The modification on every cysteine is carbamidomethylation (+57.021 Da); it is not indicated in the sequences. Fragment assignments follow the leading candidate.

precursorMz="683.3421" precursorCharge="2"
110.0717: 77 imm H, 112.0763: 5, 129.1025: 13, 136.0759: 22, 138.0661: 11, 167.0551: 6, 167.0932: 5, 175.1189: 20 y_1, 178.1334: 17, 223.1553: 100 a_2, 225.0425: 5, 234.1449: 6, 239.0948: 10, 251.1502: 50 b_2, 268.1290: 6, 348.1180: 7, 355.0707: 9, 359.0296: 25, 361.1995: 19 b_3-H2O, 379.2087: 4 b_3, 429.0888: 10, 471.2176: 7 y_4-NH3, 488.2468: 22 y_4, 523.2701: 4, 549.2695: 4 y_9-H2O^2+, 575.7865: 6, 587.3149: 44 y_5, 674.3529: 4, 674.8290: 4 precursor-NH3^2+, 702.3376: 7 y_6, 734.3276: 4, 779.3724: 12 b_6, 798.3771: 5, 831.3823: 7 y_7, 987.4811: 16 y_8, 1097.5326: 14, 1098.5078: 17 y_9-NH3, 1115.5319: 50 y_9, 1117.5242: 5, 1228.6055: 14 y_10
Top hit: HIQK[Formyl]EDVPSER - 0.90
Mods: formylation on K4
Monoisotopic mass: 1364.6684 Da
Mass error: +0.9 ppm
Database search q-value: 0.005
Protein's organism: Bos taurus
Order taken from the database: P8-E10

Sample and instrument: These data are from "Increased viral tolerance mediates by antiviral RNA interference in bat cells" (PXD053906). Organism: Pteropus alecto. Conditions of this sample: strain: PaKi (bat kidney cell line); material: cell lysate immunoprecipitate; treatment: Sindbis virus (SINV-GFP) infection; dose: MOI 0.5; time: 24 h post infection; extract: J2 anti-dsRNA antibody pull-down. Cleavage enzyme: trypsin. Recorded with HCD fragmentation (instrument: Q Exactive HF).